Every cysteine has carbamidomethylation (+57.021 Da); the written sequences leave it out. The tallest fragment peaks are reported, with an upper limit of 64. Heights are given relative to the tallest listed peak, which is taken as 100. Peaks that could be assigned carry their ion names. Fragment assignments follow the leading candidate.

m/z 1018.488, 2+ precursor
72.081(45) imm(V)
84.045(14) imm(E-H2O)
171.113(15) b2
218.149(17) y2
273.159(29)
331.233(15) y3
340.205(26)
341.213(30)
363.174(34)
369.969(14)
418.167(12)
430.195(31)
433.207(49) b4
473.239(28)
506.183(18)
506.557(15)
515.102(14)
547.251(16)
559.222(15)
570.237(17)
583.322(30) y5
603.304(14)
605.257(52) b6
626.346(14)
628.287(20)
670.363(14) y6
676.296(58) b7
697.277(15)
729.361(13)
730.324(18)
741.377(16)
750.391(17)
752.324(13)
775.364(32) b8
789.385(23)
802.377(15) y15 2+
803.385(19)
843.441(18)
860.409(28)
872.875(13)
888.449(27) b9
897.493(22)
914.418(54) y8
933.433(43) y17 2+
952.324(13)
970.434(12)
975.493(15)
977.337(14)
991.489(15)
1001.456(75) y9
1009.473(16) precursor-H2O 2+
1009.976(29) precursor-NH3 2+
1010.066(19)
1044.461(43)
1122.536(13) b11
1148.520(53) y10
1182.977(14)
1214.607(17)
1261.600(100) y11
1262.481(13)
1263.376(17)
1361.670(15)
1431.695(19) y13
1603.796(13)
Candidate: VAFDGDAVLFSDESDHIAK
Estimated confidence: 99%
Mods: none
Chemical formula: C90H134N22O32
Protein match: 5'-nucleotidase, cytosolic IB (NT5C1B, F7AJ59)
Taxon: Equus caballus
Residues whose order the peaks leave open: V1-A2, F3-D4, G5-D6, D12-E13, D15-H16, A18-K19

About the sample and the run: The sample under study is from Equus caballus. Protease: trypsin. Fragmentation: CID.